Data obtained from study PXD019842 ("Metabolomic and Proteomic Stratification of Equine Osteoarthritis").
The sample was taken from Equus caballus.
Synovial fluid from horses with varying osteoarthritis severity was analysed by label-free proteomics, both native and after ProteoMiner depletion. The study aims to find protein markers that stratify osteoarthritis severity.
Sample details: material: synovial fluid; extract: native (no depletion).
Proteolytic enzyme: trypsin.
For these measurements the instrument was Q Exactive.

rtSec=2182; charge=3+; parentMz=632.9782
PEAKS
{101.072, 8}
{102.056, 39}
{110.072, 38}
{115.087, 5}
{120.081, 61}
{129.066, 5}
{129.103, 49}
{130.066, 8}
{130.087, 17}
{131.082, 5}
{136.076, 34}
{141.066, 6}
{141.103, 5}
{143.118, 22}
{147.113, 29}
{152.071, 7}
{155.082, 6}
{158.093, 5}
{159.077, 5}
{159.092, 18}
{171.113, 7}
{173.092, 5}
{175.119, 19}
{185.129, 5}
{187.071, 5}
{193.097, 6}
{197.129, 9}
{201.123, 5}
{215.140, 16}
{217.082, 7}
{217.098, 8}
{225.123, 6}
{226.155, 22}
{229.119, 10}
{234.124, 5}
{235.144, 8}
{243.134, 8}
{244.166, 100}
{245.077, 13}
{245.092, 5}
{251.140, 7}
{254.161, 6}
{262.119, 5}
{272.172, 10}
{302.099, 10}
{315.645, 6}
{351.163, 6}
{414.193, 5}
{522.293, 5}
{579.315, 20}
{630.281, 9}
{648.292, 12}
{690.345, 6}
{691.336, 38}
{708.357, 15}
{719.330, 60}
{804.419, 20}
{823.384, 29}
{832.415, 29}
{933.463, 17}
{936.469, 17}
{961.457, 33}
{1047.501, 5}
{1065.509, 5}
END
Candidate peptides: unknown